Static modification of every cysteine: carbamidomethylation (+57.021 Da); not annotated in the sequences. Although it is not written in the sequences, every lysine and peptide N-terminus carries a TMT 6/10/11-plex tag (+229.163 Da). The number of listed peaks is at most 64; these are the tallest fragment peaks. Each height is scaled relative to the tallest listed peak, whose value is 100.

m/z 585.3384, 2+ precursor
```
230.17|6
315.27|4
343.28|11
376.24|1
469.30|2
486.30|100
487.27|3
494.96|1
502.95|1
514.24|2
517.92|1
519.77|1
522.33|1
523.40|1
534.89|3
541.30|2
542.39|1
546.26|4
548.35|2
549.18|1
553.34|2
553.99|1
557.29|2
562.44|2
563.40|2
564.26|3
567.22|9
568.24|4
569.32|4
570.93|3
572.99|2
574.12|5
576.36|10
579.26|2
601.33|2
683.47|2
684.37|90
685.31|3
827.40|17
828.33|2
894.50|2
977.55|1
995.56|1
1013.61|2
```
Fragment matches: 486.30 -> y4 | 601.33 -> y5 | 827.40 -> y7 | 343.28 -> b1 | 569.32 -> b3 | 684.37 -> b4 | 894.50 -> b6 | 995.56 -> b7 | 315.27 -> a1 | 576.36 -> prec-H2O(2+) | 487.27 -> y4 13C | 685.31 -> b4 13C | 828.33 -> y7 13C
Best hit: LPEDPITR
Assignment confidence: high
PTMs: only the fixed ones
Chemical formula: C49[13C]4H89N12[15N]O16
Precursor mass error: -2.8 ppm
Share of listed intensity explained: 77%
Bonds covered: 5 of 7
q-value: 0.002
Stretches of unproven order: P2-E3, P5-I6

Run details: In terms of species, the sample is from Rattus norvegicus. The sample: strain: Han Wistar (RjHan:WI); time: 12 weeks on diet; diet: CDAA and CSAA animals mixed in one TMT plex. Proteins were cut into peptides with trypsin. Peptides were fragmented with CID and the spectra were recorded on Orbitrap Fusion Lumos. Expect fragment mass errors of up to 0.5 m/z.